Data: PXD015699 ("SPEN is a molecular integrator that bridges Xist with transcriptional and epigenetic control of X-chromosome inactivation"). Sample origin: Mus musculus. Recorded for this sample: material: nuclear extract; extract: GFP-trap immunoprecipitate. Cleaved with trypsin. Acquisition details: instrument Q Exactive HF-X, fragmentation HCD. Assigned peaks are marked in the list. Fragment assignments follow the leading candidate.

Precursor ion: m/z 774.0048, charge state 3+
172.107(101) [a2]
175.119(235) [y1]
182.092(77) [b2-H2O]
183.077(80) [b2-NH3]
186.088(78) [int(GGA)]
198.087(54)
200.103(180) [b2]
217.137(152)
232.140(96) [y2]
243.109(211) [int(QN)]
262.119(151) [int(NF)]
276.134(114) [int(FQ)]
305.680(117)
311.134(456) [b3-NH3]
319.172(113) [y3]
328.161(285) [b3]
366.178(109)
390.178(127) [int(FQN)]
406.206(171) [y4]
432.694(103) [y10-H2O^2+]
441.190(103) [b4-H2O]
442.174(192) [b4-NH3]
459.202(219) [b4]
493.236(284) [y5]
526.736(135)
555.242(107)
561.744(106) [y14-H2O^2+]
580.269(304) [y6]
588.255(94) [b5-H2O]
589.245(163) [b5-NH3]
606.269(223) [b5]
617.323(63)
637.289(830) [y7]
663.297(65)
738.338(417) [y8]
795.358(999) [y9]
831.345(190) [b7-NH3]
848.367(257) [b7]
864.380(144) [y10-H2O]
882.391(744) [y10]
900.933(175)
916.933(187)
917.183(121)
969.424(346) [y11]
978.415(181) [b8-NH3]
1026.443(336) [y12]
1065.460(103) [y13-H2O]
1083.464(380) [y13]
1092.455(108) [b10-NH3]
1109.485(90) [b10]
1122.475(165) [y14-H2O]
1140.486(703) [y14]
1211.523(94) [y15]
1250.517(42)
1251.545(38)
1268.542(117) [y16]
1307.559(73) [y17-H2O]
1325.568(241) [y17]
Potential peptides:
1. QAQMFQNFGGAGGGSSGTGSSSSGR | 99%
Modified residues: none | Molecular formula: C92H142N32O37S | Calculated monoisotopic mass: 2318.9934 Da | Mass error: -0.4 ppm | Share of listed intensity explained: 89% | Cleavages seen: 22 of 24 | Observed mass: 2318.993 Da | Residues whose order the peaks leave open: Q1-A2, Q6-N7